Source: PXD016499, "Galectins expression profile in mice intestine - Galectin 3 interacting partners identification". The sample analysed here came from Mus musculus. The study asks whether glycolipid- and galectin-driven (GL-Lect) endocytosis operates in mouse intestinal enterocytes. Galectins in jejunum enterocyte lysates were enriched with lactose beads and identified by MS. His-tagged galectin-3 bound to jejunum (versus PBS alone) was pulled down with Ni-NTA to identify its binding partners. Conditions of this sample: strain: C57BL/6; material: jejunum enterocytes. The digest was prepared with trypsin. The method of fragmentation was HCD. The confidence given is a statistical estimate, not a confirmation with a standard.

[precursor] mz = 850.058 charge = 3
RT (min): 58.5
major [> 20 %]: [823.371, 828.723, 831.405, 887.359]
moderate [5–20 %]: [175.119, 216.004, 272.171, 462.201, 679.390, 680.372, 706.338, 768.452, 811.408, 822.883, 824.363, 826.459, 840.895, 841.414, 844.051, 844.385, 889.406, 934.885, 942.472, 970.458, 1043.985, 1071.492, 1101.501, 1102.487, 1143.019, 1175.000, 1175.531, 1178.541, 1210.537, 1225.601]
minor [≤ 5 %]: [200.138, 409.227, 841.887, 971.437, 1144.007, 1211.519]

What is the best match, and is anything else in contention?
1. KAM[Oxidation]DFYDPARHEEFDFISGTR | 0.99

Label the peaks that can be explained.
m/z 175.12: y1+
m/z 200.14: b2+
m/z 462.20: b4+
m/z 680.37: y6+
m/z 822.88: y14-NH3++
m/z 828.72: parent-CH4SO+++
m/z 831.41: y14++
m/z 844.05: parent-H2O+++
m/z 844.39: parent-NH3+++
m/z 887.36: b7+
m/z 934.89: b15++
m/z 942.47: y8+
m/z 970.46: y16++
m/z 1043.99: y17++
m/z 1071.49: y9+
m/z 1101.50: y18++
m/z 1143.02: y19-CH4SO++
m/z 1175.00: y19++
m/z 1178.54: b20-H2O++
m/z 1210.54: y20++

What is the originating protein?
Bifunctional 3'-phosphoadenosine 5'-phosphosulfate synthase 2 (Papss2, O88428), residues 566 to 586 (other genes whose proteins hold it: 1).

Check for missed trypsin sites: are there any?
The missed-cleavage count is 2, with no cut after K1 and R10.